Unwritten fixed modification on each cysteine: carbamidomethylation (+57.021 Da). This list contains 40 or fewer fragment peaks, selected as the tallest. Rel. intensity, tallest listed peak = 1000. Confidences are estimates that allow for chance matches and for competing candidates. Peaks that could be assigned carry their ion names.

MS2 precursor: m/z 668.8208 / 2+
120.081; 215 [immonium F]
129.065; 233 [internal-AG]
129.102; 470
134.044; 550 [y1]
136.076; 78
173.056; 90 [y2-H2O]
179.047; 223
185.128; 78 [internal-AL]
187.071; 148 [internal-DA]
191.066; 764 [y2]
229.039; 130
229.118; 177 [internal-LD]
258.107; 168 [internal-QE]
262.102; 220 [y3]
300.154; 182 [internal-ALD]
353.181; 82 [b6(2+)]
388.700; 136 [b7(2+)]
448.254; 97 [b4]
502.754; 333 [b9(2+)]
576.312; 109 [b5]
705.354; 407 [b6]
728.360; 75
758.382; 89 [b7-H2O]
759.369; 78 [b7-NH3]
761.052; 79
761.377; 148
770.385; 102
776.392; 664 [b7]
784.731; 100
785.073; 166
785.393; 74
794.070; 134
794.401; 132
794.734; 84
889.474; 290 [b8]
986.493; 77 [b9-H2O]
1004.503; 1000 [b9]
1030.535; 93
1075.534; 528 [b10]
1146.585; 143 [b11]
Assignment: KTAFQEALDAAGD
Match probability: 99%
Formula: C57H89N15O22; Theoretical neutral mass: 1335.6307 Da; Precursor error: -2.7 ppm; Explained intensity: 77%; From protein: Thioredoxin (TXN, P10599); Species: Homo sapiens; Order not shown by the fragments: K1-F4

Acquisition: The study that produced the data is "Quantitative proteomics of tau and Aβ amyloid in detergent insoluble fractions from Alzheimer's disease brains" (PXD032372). Source species: Homo sapiens. The sample: material: frontal cortex; clinical group: Alzheimer's disease. Proteolytic enzyme: Lys-N. MS2 spectra: HCD, acquired on Orbitrap Eclipse.